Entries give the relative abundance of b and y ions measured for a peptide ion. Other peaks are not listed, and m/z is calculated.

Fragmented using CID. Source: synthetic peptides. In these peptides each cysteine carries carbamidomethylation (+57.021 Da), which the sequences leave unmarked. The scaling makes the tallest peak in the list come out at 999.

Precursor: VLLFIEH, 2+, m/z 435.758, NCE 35
x=213.160 y=420 b2
x=285.119 y=10 y2
x=326.244 y=110 b3
x=329.682 y=50 y5^2
x=386.224 y=20 y6^2
x=398.203 y=60 y3
x=473.312 y=30 b4
x=545.272 y=270 y4
x=586.396 y=10 b5
x=658.356 y=999 y5
x=771.440 y=40 y6

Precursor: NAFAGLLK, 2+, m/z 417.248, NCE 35
x=147.113 y=30 y1
x=186.087 y=270 b2
x=260.197 y=40 y2
x=324.708 y=30 y6^2
x=333.156 y=220 b3
x=360.226 y=50 y7^2
x=373.281 y=20 y3
x=404.193 y=70 b4
x=430.302 y=140 y4
x=501.340 y=430 y5
x=574.298 y=50 b6
x=648.408 y=999 y6
x=687.382 y=30 b7
x=719.445 y=40 y7

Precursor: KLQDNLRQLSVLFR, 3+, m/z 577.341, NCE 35
x=242.186 y=10 b2
x=435.271 y=50 y3
x=485.272 y=80 b4
x=498.783 y=20 b8^2
x=509.811 y=30 y8^2
x=534.340 y=30 y4
x=555.325 y=30 b9^2
x=566.353 y=60 y9^2
x=598.841 y=10 b10^2
x=621.372 y=70 y5
x=623.375 y=250 y10^2
x=648.375 y=20 b11^2
x=680.888 y=190 y11^2
x=704.917 y=30 b12^2
x=734.456 y=20 y6
x=744.918 y=470 y12^2
x=778.451 y=20 b13^2
x=801.460 y=999 y13^2
x=862.515 y=30 y7

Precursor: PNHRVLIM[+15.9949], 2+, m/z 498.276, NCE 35
x=166.053 y=370 y1
x=212.103 y=170 b2
x=253.135 y=20 b4^2
x=279.137 y=370 y2
x=302.669 y=10 b5^2
x=324.199 y=20 y5^2
x=349.162 y=80 b3
x=359.211 y=340 b6^2
x=392.221 y=80 y3
x=392.729 y=370 y6^2
x=415.753 y=999 b7^2
x=449.750 y=350 y7^2
x=491.290 y=110 y4
x=505.263 y=60 b4
x=604.331 y=130 b5
x=647.391 y=210 y5
x=717.415 y=519 b6
x=784.450 y=480 y6
x=830.500 y=829 b7
x=898.493 y=40 y7

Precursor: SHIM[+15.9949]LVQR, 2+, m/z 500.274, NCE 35
x=175.119 y=60 y1
x=225.098 y=709 b2
x=303.178 y=120 y2
x=338.182 y=390 b3
x=388.228 y=20 y6^2
x=402.246 y=120 y3
x=456.758 y=310 y7^2
x=485.218 y=120 b4
x=515.330 y=160 y4
x=598.302 y=260 b5
x=662.365 y=559 y5
x=697.370 y=130 b6
x=775.449 y=999 y6
x=825.429 y=100 b7

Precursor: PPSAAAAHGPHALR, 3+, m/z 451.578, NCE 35
x=175.119 y=103 y1
x=195.113 y=52 b2
x=248.653 y=138 y4^2
x=282.145 y=34 b3
x=288.203 y=34 y2
x=297.180 y=121 y5^2
x=325.690 y=482 y6^2
x=352.180 y=276 b8^2
x=353.182 y=52 b4
x=359.240 y=86 y3
x=380.690 y=396 b9^2
x=394.220 y=224 y7^2
x=424.219 y=258 b5
x=429.738 y=155 y8^2
x=465.257 y=86 y9^2
x=495.256 y=52 b6
x=496.299 y=86 y4
x=497.746 y=172 b11^2
x=500.775 y=172 y10^2
x=533.265 y=52 b12^2
x=536.294 y=155 y11^2
x=566.293 y=207 b7
x=579.810 y=689 y12^2
x=589.807 y=121 b13^2
x=593.352 y=293 y5
x=628.336 y=999 y13^2
x=650.373 y=327 y6
x=703.352 y=189 b8
x=760.374 y=52 b9
x=787.432 y=52 y7
x=858.469 y=17 y8

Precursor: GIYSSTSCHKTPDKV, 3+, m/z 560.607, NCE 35
x=171.113 y=10 b2
x=246.181 y=10 y2
x=334.176 y=10 b3
x=421.208 y=10 b4
x=458.261 y=20 y4
x=492.750 y=50 y8^2
x=508.240 y=20 b5
x=536.266 y=40 y9^2
x=586.790 y=30 y10^2
x=630.306 y=90 y11^2
x=673.822 y=360 y12^2
x=696.320 y=20 b7
x=717.820 y=20 b13^2
x=755.354 y=999 y13^2
x=781.867 y=50 b14^2

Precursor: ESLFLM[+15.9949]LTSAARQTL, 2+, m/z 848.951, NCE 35
x=330.166 y=30 b3
x=361.208 y=50 y3
x=477.234 y=30 b4
x=517.309 y=529 y4
x=554.295 y=20 y10^2
x=588.346 y=420 y5
x=590.318 y=70 b5
x=610.837 y=30 y11^2
x=659.383 y=320 y6
x=668.850 y=60 b12^2
x=684.371 y=50 y12^2
x=732.879 y=290 b13^2
x=737.354 y=60 b6
x=740.913 y=80 y13^2
x=746.416 y=549 y7
x=783.403 y=999 b14^2
x=784.429 y=50 y14^2
x=951.486 y=110 b8
x=960.547 y=260 y9
x=1038.518 y=50 b9
x=1107.583 y=300 y10
x=1109.555 y=90 b10
x=1180.592 y=200 b11
x=1220.667 y=180 y11
x=1336.693 y=290 b12
x=1367.735 y=60 y12
x=1464.752 y=70 b13